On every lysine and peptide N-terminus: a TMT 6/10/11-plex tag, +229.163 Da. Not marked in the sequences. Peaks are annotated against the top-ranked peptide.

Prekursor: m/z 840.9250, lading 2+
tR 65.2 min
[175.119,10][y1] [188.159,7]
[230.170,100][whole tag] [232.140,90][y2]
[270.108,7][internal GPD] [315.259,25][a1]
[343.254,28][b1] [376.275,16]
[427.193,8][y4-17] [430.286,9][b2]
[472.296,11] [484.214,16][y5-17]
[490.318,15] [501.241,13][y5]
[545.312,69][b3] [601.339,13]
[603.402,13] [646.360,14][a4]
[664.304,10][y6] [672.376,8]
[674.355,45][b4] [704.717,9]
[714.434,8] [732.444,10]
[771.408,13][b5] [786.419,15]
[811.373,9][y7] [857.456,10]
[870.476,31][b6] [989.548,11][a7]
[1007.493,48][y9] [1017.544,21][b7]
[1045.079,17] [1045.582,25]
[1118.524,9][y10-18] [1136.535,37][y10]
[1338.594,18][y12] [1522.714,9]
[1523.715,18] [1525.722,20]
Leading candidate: LSDEPVFYGPDGR
Confidence: confident
Calculated monoisotopic mass: 1679.8358 Da
Precursor error: -0.2 ppm
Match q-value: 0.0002
From protein: SD01637p (Paip1, Q7K581)
Residues: 494-506
Precursor neutral mass: 1679.835 Da

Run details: The sample originates from Drosophila melanogaster. The sample: run type: fraction series; strain: w1118; material: thorax (skeletal muscle), male; mixed conditions: age 1 week and 8 weeks; fraction: 10. Proteolysis was carried out with trypsin. Spectra were acquired by HCD fragmentation; the instrument was Orbitrap Fusion.